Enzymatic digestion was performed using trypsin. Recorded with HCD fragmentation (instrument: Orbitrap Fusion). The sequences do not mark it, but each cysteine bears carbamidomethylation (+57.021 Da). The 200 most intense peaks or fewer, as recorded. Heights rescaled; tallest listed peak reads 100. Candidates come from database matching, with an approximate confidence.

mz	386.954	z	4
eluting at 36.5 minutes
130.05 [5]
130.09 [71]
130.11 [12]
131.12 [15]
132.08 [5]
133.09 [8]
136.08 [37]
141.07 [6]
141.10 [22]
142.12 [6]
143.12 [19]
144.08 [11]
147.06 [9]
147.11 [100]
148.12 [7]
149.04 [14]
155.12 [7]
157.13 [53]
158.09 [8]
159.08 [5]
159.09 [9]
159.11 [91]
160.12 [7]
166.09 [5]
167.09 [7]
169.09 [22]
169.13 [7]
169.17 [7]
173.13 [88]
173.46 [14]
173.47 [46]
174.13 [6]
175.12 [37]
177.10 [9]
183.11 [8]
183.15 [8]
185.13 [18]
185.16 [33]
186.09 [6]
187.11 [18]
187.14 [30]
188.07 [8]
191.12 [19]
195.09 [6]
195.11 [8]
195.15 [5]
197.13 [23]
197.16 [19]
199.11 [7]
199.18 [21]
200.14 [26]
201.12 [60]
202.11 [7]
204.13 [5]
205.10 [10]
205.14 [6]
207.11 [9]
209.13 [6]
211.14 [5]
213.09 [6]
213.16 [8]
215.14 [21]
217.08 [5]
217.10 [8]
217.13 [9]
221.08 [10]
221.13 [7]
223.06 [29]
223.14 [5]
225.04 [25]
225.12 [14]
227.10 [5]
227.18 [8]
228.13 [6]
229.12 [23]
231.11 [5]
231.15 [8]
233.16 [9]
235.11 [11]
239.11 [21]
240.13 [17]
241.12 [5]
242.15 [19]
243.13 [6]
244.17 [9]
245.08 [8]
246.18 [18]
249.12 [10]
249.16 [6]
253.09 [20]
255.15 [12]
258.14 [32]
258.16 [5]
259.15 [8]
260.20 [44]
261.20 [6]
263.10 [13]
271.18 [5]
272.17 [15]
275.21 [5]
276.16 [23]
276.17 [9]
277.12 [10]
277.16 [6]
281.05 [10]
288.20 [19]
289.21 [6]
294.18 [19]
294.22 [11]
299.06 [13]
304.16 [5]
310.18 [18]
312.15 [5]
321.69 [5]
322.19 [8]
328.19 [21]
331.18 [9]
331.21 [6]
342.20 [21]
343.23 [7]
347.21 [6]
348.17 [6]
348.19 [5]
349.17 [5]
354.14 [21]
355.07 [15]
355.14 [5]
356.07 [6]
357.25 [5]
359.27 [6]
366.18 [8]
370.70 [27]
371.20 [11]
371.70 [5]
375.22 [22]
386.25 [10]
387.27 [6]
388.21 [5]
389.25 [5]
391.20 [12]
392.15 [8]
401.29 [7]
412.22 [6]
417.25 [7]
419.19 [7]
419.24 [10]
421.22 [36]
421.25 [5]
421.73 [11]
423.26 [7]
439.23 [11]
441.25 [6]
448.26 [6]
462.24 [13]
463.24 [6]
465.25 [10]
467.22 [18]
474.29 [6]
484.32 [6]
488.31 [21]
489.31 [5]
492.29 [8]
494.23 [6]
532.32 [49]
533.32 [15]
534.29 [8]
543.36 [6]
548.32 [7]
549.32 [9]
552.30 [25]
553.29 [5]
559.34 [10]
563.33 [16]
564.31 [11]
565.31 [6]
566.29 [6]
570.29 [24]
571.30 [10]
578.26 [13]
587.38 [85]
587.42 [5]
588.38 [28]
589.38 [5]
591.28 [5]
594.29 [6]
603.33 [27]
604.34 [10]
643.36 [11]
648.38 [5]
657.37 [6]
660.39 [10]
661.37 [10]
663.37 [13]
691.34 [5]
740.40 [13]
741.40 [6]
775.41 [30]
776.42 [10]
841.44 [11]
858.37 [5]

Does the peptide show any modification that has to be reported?
No, nothing to report.

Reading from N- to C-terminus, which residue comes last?
The residue is lysine (K).

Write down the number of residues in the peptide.
Residues: 13.

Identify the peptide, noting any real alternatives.
AKFDELTHDLVEK
Match probability: 99%

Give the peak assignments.
y1-NH3 130.09
y1 147.11
y1 iso1 148.12
b2-NH3 183.11
b2 200.14
y2-H2O 258.14
y2-H2O iso1 259.15
y2 276.16
y2 iso1 277.16
b3 347.21
y6 2+ 370.70
y6 2+ iso1 371.20
y6 2+ iso2 371.70
y3 375.22
y7-H2O 2+ 412.22
y7 2+ 421.22
y7 2+ iso1 421.73
b4 462.24
b4 iso1 463.24
y4 488.31
y4 iso1 489.31
b5 591.28
y5 603.33
y5 iso1 604.34
b12-NH3 2+ 691.34
y6 740.40
y6 iso1 741.40
y7 841.44

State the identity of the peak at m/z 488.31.
Identity of m/z 488.31: y4 - the last 4 residues (LVEK), charge 1+.

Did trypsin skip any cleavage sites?
After K2; 1 in total.